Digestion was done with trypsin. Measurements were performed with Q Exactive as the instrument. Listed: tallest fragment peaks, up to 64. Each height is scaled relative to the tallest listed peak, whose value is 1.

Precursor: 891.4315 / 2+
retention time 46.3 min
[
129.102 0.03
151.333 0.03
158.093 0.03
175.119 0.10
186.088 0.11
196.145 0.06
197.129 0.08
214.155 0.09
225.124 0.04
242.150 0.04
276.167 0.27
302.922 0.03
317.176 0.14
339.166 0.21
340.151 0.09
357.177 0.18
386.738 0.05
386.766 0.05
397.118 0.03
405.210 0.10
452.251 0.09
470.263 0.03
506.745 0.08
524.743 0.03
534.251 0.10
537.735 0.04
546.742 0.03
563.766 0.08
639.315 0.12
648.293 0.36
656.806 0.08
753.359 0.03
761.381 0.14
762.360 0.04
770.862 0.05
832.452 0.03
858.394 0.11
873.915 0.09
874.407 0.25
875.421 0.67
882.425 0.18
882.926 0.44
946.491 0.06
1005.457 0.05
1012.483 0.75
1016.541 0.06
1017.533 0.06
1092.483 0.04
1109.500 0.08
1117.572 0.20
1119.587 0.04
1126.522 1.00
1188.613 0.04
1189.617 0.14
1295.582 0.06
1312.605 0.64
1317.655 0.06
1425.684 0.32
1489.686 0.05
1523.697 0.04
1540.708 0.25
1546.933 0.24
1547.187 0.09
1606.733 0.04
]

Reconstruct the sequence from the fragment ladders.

The uncharged mass of the precursor at m/z 891.4315 (2+) is 1780.848 Da.

y series, read from the C-terminus, starting from water plus a proton (19.018):
y1 175.119: +156.101 = R
y2 276.167: +101.048 = T
y3 405.210: +129.043 = E
y4 534.251: +129.041 = E
y5 648.293: +114.042 = N
y6 761.381: +113.088 = L/I
y7 875.421: +114.040 = N
y8 1012.483: +137.062 = H
y9 1126.522: +114.039 = N
y10 1312.605: +186.083 = W
y11 1425.684: +113.079 = L/I
y12 1540.708: +115.024 = D
What is left from the last y ion to MH+: 241.15 = a gap, perhaps L/I + Q

The b series is read from the N-terminus and starts from a proton (1.007):
b2 242.150: +241.143 = a gap, perhaps L/I + Q
b3 357.177: +115.027 = D
b4 470.263: +113.086 = L/I

That gives (241.143 Da)DLWNHNLNEETR; these steps do not settle the rest. L = Leu or Ile.

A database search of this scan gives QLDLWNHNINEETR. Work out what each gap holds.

241.143 = QL (calculated 241.143)
Peptide mass: 1780.849 Da (calculated).

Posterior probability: 0.99
Peak annotations: 1126.522 -> y9+, 1012.483 -> y8+, 875.421 -> y7+, 1312.605 -> y10+, 882.926 -> precursor-NH3++, 648.293 -> y5+, 1425.684 -> y11+, 276.167 -> y2+, 1540.708 -> y12+, 339.166 -> b3-H2O+, 882.425 -> precursor-H2O++, 357.177 -> b3+, 761.381 -> y6+, 639.315 -> b5-NH3+, 858.394 -> y7-NH3+, 405.210 -> y3+, 175.119 -> y1+, 534.251 -> y4+, 340.151 -> b3-NH3+, 452.251 -> b4-H2O+, 214.155 -> a2+, 506.745 -> y8++, 656.806 -> y10++, 1109.500 -> y9-NH3+, 563.766 -> y9++, 1295.582 -> y10-NH3+, 1489.686 -> b12-NH3+, 770.862 -> y12++, 1523.697 -> y12-NH3+, 242.150 -> b2+, 225.124 -> b2-NH3+, 158.093 -> y1-NH3+, 470.263 -> b4+, 753.359 -> b6-NH3+